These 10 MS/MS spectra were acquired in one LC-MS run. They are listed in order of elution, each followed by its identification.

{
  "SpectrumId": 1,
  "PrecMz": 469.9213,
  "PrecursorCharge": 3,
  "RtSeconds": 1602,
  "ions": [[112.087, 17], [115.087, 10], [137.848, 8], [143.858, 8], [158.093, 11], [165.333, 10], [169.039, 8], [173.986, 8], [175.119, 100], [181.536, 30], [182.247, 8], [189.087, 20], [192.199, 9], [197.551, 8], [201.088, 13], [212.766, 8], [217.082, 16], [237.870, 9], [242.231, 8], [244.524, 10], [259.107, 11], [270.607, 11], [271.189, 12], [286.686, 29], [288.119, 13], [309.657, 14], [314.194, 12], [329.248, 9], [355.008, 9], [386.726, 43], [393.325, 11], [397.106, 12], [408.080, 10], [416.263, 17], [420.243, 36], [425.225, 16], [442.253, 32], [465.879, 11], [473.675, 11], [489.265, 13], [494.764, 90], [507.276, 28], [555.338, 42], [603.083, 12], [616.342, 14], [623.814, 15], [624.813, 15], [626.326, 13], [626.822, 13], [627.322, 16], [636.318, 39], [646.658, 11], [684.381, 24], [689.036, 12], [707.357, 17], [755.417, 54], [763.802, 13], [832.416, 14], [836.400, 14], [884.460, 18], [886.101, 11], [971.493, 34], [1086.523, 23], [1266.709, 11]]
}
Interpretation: (tmtpro)-DSEAELQRR (99%)
Precursor error: -1.3 ppm; Bond coverage: 6 of 8; Order not fixed by the main ion series: L6-R8
Fragment matches:
* 112.087 = imm R-NH3
* 158.093 = y1-NH3
* 175.119 = y1
* 189.087 = internal-SE-CO
* 201.088 = internal-EA
* 217.082 = internal-SE
* 286.686 = y4(2+)
* 288.119 = internal-SEA
* 314.194 = y2-NH3
* 386.726 = y6(2+)
* 420.243 = b1
* 442.253 = y3-NH3
* 489.265 = b2-H2O
* 494.764 = y8(2+)
* 507.276 = b2
* 555.338 = y4-NH3
* 636.318 = b3
* 684.381 = y5-NH3
* 707.357 = b4
* 755.417 = y6-NH3
* 836.400 = b5
* 884.460 = y7-NH3
* 971.493 = y8-NH3

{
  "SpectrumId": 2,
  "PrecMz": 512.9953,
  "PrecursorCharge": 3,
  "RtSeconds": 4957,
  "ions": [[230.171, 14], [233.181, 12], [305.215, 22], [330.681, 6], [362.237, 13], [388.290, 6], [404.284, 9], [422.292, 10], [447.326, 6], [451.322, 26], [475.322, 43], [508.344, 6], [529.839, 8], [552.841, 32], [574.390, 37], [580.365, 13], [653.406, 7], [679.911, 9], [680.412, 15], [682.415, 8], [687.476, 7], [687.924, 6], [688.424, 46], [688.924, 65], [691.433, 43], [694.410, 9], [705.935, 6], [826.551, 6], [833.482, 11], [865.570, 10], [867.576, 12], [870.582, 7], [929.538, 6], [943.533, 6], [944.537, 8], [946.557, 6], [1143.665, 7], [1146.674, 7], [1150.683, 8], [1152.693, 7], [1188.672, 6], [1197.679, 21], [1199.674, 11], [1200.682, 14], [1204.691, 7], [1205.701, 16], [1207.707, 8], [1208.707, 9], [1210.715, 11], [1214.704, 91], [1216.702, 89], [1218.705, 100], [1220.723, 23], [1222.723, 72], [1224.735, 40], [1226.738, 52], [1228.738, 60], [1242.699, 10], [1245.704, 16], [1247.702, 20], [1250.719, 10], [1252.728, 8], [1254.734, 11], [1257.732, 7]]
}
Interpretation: (tmtpro)-GLVLRNEK(tmtpro) (90%)
Precursor error: -0.3 ppm; Bond coverage: 7 of 7; Order not fixed by the main ion series: none
Fragment matches:
* 305.215 = tag ion
* 362.237 = b1
* 422.292 = b5(2+)
* 447.326 = a2
* 451.322 = y1
* 475.322 = b2
* 574.390 = b3
* 580.365 = y2
* 687.476 = b4
* 694.410 = y3
* 826.551 = b5-NH3
* 833.482 = y4-NH3

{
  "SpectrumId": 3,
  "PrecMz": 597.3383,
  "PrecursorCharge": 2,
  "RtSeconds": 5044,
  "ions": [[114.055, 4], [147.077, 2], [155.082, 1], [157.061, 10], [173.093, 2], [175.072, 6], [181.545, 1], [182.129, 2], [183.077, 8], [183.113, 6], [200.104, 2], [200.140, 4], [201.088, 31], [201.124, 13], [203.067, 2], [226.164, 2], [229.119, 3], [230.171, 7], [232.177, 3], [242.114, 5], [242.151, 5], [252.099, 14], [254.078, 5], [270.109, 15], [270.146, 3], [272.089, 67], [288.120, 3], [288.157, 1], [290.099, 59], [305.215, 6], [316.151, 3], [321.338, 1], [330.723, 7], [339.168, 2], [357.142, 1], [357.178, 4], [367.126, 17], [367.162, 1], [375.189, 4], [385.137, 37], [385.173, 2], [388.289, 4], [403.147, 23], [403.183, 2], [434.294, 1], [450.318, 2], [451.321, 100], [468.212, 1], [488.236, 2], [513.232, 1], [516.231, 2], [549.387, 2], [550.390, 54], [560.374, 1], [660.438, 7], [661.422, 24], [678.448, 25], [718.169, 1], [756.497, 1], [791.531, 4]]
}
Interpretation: (ac)-ASSDIQVK(tmtpro) (99%)
Precursor error: -0.3 ppm; Bond coverage: 7 of 7; Order not fixed by the main ion series: none
Fragment matches:
* 114.055 = b1
* 147.077 = internal-SS-CO
* 157.061 = internal-SS-H2O
* 173.093 = a2
* 175.072 = internal-SS
* 183.077 = b2-H2O
* 201.088 = b2
* 201.124 = internal-DI-CO
* 203.067 = internal-SD
* 229.119 = internal-DI
* 242.151 = internal-IQ
* 270.109 = b3-H2O
* 272.089 = internal-SSD-H2O
* 288.120 = b3
* 290.099 = internal-SSD
* 305.215 = tag ion
* 316.151 = internal-SDI
* 357.178 = internal-DIQ
* 385.137 = b4-H2O
* 403.147 = b4
* 403.183 = internal-SSDI
* 434.294 = y1-NH3
* 451.321 = y1
* 488.236 = a5
* 516.231 = b5
* 550.390 = y2
* 660.438 = y3-H2O
* 661.422 = y3-NH3
* 678.448 = y3
* 791.531 = y4

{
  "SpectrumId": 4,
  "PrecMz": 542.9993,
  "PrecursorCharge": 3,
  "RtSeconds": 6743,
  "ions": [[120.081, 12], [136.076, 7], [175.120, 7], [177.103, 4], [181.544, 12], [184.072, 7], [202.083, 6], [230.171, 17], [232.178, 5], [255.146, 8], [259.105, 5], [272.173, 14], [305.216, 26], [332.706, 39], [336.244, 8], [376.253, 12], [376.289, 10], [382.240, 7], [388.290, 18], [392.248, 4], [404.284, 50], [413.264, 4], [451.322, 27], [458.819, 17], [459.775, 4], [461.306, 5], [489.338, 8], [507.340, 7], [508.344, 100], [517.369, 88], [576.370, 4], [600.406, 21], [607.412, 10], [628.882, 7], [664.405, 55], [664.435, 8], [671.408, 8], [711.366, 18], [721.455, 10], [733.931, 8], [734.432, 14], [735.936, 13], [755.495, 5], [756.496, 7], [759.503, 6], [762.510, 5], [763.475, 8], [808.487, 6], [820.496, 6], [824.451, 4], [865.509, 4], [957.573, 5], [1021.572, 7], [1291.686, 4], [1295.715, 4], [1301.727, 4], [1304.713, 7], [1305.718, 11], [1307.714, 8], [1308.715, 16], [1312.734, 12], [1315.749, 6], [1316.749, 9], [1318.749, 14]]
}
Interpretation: (tmtpro)-SGFDIK(tmtpro)VPR (90%)
Precursor error: +0.6 ppm; Bond coverage: 6 of 8; Order not fixed by the main ion series: G2-D4
Fragment matches:
* 120.081 = imm F
* 175.120 = y1
* 255.146 = y2-NH3
* 272.173 = y2
* 305.216 = tag ion
* 392.248 = b1
* 458.819 = y5(2+)
* 628.882 = b6(2+)
* 711.366 = b4
* 824.451 = b5
Further peaks fit a co-eluting peptide: (tmtpro)-VIM(ox)VGSGGVGK(tmtpro), charge 3, m/z 543.33; its peaks: y1 451.322, y2 508.344, b2 517.369, y3 607.412, b3 664.405, y4 664.435, y5 721.455, b4 763.475, y6 808.487, b5 820.496, y7 865.509, b8 1021.572

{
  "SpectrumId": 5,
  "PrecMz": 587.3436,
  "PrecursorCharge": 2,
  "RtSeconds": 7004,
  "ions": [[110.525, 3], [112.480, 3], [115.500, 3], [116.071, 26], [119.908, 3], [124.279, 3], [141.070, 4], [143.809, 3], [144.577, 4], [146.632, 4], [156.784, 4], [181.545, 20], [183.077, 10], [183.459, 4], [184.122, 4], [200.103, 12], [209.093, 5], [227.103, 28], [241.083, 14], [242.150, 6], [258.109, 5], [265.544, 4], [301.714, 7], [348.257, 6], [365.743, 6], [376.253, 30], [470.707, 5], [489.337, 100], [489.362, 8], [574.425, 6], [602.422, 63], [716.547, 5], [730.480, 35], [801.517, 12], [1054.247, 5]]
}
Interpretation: (tmtpro)-ALLQAQEP (99%)
Precursor error: +0.1 ppm; Bond coverage: 6 of 7; Order not fixed by the main ion series: Q6-E7
Fragment matches:
* 116.071 = y1
* 200.103 = internal-QA
* 227.103 = y2-H2O
* 242.150 = internal-LQ
* 258.109 = internal-QE
* 348.257 = a1
* 376.253 = b1
* 489.337 = b2
* 574.425 = a3
* 602.422 = b3
* 730.480 = b4
* 801.517 = b5

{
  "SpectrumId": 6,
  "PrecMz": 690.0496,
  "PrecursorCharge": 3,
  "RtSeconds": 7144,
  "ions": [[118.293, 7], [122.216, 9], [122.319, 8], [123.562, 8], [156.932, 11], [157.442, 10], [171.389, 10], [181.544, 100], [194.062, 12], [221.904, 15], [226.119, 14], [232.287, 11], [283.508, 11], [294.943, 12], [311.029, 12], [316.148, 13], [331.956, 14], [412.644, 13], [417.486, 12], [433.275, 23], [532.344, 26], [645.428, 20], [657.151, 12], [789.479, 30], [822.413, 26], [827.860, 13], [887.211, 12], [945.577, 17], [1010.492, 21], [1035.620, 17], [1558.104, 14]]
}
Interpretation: (tmtpro)-QVISGVGISTPQYSTAR (90%)
Precursor error: -0.7 ppm; Bond coverage: 7 of 16; Order not fixed by the main ion series: S4-G5, V6-G7, S9-T10, P11-R17
Fragment matches:
* 433.275 = b1
* 532.344 = b2
* 645.428 = b3
* 789.479 = b5
* 822.413 = y7
* 945.577 = b7
* 1010.492 = y9

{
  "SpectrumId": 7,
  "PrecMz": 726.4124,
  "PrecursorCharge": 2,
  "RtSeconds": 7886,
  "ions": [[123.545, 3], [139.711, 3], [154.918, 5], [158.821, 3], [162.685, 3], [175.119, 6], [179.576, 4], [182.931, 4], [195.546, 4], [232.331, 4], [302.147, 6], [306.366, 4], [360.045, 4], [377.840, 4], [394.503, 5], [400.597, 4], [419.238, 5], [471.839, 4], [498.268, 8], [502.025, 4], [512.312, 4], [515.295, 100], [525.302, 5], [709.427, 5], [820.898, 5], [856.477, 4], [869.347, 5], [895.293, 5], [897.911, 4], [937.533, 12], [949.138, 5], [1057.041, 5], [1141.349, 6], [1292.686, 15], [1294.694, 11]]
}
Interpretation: (tmtpro)-YGLALDPVSGR (90%)
Precursor error: -0.2 ppm; Bond coverage: 4 of 10; Order not fixed by the main ion series: Y1-G2, L3-A4, L5-D6, P7-G10
Fragment matches:
* 175.119 = y1
* 302.147 = y3-NH3
* 498.268 = y5-NH3
* 515.295 = y5
* 525.302 = b2
* 709.427 = b4
* 937.533 = b6

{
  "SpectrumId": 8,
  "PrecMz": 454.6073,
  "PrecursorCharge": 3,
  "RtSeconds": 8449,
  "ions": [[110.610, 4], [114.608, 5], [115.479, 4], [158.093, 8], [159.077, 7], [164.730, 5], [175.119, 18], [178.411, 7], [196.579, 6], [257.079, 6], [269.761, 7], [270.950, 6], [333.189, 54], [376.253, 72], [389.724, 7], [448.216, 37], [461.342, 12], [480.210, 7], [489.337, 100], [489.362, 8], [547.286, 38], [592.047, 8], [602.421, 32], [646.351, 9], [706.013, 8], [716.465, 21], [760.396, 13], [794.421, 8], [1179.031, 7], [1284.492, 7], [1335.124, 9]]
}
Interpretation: (tmtpro)-ALLNVVDSAR (99%)
Precursor error: +0.1 ppm; Bond coverage: 8 of 9; Order not fixed by the main ion series: S8-A9
Fragment matches:
* 158.093 = y1-NH3
* 159.077 = internal-SA
* 175.119 = y1
* 333.189 = y3
* 376.253 = b1
* 448.216 = y4
* 461.342 = a2
* 489.337 = b2
* 547.286 = y5
* 602.421 = b3
* 646.351 = y6
* 716.465 = b4
* 760.396 = y7

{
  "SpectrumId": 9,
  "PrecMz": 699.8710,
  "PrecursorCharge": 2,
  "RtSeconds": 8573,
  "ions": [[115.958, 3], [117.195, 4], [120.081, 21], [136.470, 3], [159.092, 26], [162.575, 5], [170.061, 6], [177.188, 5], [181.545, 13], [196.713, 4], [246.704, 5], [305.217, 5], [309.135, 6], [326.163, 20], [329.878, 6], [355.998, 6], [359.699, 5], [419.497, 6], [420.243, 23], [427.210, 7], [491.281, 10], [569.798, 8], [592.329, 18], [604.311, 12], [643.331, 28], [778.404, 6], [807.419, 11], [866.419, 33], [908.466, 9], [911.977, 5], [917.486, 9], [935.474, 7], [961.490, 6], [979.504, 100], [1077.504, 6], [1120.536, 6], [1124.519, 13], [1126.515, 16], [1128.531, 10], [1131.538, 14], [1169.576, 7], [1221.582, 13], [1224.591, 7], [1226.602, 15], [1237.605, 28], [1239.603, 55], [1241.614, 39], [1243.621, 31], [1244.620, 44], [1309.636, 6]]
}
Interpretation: (tmtpro)-DATWREGFL (98%)
Precursor error: +0.7 ppm; Bond coverage: 4 of 8; Order not fixed by the main ion series: R5-L9
Fragment matches:
* 120.081 = imm F
* 159.092 = imm W
* 305.217 = tag ion
* 420.243 = b1
* 491.281 = b2
* 592.329 = b3
* 604.311 = y5-NH3
* 778.404 = b4
* 807.419 = y6
* 908.466 = y7
* 917.486 = b5-NH3
* 961.490 = y8-H2O
* 979.504 = y8

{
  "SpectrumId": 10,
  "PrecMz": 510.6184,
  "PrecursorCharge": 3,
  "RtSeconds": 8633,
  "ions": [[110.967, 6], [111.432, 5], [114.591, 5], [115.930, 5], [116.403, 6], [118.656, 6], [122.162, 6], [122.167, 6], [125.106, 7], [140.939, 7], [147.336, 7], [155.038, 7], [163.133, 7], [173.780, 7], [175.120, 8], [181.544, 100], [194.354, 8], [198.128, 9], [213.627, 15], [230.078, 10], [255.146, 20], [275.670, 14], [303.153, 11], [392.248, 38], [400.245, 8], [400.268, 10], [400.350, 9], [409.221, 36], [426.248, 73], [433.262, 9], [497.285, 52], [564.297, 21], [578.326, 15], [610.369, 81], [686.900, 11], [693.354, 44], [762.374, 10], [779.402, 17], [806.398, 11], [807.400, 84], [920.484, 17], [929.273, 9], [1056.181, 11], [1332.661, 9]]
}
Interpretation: (tmtpro)-SWDNILAPGPR (99%)
Precursor error: +0.7 ppm; Bond coverage: 8 of 10; Order not fixed by the main ion series: P8-P10
Fragment matches:
* 175.120 = y1
* 213.627 = y4(2+)
* 230.078 = internal-DN
* 255.146 = y2-NH3
* 392.248 = b1
* 409.221 = y4-NH3
* 426.248 = y4
* 497.285 = y5
* 578.326 = b2
* 610.369 = y6
* 693.354 = b3
* 779.402 = a4
* 807.400 = b4
* 920.484 = b5

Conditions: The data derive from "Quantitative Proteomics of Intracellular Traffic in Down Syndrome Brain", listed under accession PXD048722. Taxon: Mus musculus. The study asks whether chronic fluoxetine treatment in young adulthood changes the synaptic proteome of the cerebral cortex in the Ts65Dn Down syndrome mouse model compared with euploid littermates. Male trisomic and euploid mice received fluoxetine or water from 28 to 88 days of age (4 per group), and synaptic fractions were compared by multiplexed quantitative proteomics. Sample conditions: strain: Ts65Dn x B6C3F1 offspring; material: cerebral cortex synaptic fraction; extract: Triton-insoluble synaptic fraction. Digestion protease: trypsin. Data acquired on Orbitrap Fusion.